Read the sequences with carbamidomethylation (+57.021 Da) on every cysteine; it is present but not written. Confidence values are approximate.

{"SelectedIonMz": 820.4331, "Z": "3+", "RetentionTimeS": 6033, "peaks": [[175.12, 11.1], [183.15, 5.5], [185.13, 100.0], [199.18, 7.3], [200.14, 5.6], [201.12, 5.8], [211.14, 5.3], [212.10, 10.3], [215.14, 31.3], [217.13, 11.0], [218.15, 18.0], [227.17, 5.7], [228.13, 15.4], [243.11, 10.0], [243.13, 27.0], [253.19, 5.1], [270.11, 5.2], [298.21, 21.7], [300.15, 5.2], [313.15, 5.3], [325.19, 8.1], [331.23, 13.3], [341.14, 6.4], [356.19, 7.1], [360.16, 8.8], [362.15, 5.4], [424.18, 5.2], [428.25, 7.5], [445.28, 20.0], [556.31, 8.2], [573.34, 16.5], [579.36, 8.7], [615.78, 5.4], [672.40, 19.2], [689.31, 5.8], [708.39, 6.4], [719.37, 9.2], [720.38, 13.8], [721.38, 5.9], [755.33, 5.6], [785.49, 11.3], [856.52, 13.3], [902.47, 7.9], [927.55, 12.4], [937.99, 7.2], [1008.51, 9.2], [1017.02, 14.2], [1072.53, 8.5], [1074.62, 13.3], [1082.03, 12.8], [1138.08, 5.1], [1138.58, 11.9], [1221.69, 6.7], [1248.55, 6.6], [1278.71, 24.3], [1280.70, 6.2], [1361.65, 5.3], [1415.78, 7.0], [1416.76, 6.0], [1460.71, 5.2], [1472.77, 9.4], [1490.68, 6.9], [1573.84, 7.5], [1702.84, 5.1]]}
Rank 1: AILEGTATETGHGFFAALVQNLAK (secure)
Modifications: none
Calculated monoisotopic mass: 2458.2856 Da
Matched intensity: 71%
Backbone bonds with an ion: 18 of 23
Protein match: DNA-binding protein Fis / transcriptional regulator, Fis family (NITMOv2_0458, A0A0K2G7P6)
Location: 23-46
Precursor neutral mass: 2458.277 Da
Fragment assignments:
  185.13 b2
  199.18 int IL-CO
  200.14 y2-H2O
  201.12 y2-NH3
  215.14 int LE-CO
  218.15 y2
  227.17 int IL
  228.13 int VQ
  243.11 int QN
  243.13 int LE
  298.21 b3
  300.15 int LEG
  331.23 y3
  356.19 int QNL
  428.25 y4-NH3
  445.28 y4
  556.31 y5-NH3
  573.34 y5
  672.40 y6
  708.39 y13^2
  785.49 y7
  856.52 y8
  902.47 y17^2
  927.55 y9
  937.99 y18^2
  1008.51 y20-NH3^2
  1017.02 y20^2
  1072.53 y21-H2O^2
  1074.62 y10
  1138.08 y22^2
  1138.58 y22^2+i
  1221.69 y11
  1278.71 y12
  1415.78 y13
  1573.84 y15

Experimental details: This sample is of Nitrospira moscoviensis origin. The sample: run type: fraction series; strain: M-1; genome: NZ_CP011801.1; material: cells; medium: NOB mineral salts medium with nitrite; setting: membrane bioreactor, steady state; extract: soluble protein fraction, high pH reversed-phase fractionated; fraction: high pH fraction 8. The protein sample was treated with trypsin for digestion. Measured on Q Exactive.